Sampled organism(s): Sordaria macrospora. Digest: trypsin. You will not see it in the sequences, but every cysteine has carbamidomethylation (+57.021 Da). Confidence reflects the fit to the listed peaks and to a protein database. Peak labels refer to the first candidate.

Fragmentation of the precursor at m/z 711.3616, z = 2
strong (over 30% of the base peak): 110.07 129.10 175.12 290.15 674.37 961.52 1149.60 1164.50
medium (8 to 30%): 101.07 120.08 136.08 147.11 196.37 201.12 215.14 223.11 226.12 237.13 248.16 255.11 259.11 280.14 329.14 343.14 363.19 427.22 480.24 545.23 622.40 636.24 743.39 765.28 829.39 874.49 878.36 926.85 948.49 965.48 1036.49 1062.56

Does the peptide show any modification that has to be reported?
No, nothing to report.

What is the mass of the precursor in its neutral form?
Neutral mass = 2 × (m/z − 1.00728) = 1420.709 Da.

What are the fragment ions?
674.37 y6 | 129.10 y1-H2O | 961.52 y9 | 1149.60 y11 | 1062.56 y10 | 874.49 y8 | 147.11 y1 | 427.22 PTID internal | 248.16 y2 | 363.19 y3 | 255.11 b3-H2O

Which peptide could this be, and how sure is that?
- NGTSTSSLPTIDTK, probability 0.99

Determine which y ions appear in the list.
y1, y2, y3, y6, y8, y9, y10 and y11.